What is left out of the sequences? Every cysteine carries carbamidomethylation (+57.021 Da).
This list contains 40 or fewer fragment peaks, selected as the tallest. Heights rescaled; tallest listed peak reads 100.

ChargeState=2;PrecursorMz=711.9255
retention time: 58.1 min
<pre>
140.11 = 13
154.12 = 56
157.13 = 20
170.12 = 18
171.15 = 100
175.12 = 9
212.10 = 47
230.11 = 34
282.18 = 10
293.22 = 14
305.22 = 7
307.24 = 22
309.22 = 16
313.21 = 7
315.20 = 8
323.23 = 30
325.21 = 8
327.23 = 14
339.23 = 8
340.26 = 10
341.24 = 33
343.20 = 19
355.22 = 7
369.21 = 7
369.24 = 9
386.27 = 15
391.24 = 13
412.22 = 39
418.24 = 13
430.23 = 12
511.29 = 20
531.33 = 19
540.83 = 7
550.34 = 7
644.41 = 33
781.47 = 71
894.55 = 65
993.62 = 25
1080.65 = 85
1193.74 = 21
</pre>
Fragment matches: 175.12 y1; 418.24 y4; 531.33 y5; 644.41 y6; 781.47 y7; 391.24 y7^2; 894.55 y8; 993.62 y9; 1080.65 y10; 540.83 y10^2; 1193.74 y11; 230.11 b2; 343.20 b3; 430.23 b4; 212.10 b2-H2O; 412.22 b4-H2O; 511.29 b5-H2O; 315.20 a3
Proposed sequence: (carb)-SVISVIHLITAAR, 85%; something unlisted, 15%
Mods: carbamylation on the N-terminus
Theoretical neutral mass: 1421.8354 Da
Precursor error: +0.7 ppm
Species: Mus musculus
Observed mass: 1421.836 Da

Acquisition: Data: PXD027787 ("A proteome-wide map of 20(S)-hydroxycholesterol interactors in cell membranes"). The material is from Mus musculus. Sample details: strain: NIH3T3; material: cell lysate; extract: biotinylated 20(S)-hydroxycholesterol probe pulldown. The proteins underwent trypsin digestion. The peptide ions were fragmented by HCD.